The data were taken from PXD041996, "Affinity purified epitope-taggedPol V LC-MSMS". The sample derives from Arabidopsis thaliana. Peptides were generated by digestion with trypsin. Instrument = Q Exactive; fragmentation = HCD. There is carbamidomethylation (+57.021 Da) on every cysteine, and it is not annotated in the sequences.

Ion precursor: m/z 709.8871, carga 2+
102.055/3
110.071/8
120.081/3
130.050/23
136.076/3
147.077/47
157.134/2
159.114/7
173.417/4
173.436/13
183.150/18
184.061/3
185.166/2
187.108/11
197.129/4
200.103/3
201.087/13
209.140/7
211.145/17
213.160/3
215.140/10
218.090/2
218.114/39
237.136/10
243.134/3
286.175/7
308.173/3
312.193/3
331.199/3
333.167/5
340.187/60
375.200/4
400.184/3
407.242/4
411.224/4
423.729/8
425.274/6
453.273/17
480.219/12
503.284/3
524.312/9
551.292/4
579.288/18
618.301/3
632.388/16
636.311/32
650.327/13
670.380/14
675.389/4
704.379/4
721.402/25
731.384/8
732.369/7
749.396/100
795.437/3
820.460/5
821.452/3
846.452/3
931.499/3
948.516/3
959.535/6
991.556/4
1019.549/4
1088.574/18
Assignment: HVNEVGIPIEIAQ (0.99)
Mods: none
Chemical formula: C63H103N17O20
Theoretical neutral mass: 1417.7565 Da
Precursor error: +2.2 ppm
Share of listed intensity explained: 79%
Cleavages seen: 10 of 12
Specificity: one end was not made by the enzyme
Residues whose order the peaks leave open: H1-V2, N3-E4
Fragment ions: 102.055 [Imm-E] | 110.071 [Imm-H] | 130.050 [y1-NH3] | 147.077 [y1] | 183.150 [IP-CO internal] | 200.103 [y2-H2O] | 201.087 [y2-NH3] | 209.140 [a2] | 211.145 [IP internal] | 215.140 [IE-CO internal] | 218.114 [y2] | 237.136 [b2] | 243.134 [IE internal] | 331.199 [y3] | 333.167 [b3-H2O] | 340.187 [PIE internal] | 375.200 [b7++] | 400.184 [NEVG internal] | 423.729 [b8++] | 453.273 [IPIE internal] | 480.219 [b4] | 524.312 [PIEIA internal] | 551.292 [a5] | 579.288 [b5] | 618.301 [b6-H2O] | 636.311 [b6] | 670.380 [y6] | 721.402 [a7] | 731.384 [b7-H2O] | 732.369 [b7-NH3] | 749.396 [b7] | 846.452 [b8] | 959.535 [b9] | 1088.574 [b10]